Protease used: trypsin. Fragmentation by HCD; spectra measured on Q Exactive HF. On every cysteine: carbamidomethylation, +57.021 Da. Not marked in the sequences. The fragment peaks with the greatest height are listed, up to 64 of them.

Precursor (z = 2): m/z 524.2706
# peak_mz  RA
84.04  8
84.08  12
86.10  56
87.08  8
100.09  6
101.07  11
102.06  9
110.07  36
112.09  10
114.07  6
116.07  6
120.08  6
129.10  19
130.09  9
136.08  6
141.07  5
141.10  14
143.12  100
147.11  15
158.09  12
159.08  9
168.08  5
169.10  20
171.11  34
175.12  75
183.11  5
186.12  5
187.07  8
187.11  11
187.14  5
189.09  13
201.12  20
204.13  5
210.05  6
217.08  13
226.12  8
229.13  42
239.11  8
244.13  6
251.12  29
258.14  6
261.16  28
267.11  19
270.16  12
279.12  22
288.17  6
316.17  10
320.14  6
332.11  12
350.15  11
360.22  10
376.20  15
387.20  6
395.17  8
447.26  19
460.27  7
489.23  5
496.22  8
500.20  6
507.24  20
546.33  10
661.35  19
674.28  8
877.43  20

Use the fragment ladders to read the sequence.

The neutral mass is 1046.527 Da for the 2+ precursor at m/z 524.2706.

y series (read from the C-terminus; start 19.018, water plus a proton):
y1 147.11: +128.09 = K
y2 261.16: +114.05 = N
y3 360.22: +99.06 = V
y4 447.26: +87.04 = S
y5 546.33: +99.07 = V
y6 661.35: +115.02 = D
y8 877.43: +216.08 = a gap that fits D + T, or E + S (order open)
Step from the final y ion to the whole peptide (MH+): 170.10 = a gap that fits A + V, or G + L/I (order open)

b series | from N-terminus | start H+ (1.007):
b2 171.11: +170.10 = a gap that fits A + V, or G + L/I (order open)
b3 258.14: +87.03 = S

The complement of y 661.35 lies 129.05 from b 258.14: E

That gives <gap 170.10>SEDVSVNK; these steps do not settle the rest.

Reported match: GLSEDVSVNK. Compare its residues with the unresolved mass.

170.10 = GL (calculated 170.106)
Its calculated mass is 1046.524 Da, and the precursor gives 1046.527.

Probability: 0.99
Matched peaks:
imm. E-H2O	84.04
imm. K-NH3	84.08
imm. L/I	86.10
imm. E	102.06
y1-H2O	129.10
y1-NH3	130.09
a2	143.12
y1	147.11
b2	171.11
y2-NH3	244.13
b3	258.14
y2	261.16
internal SED	332.11
y3	360.22
y4	447.26
y5	546.33
y6	661.35
y8	877.43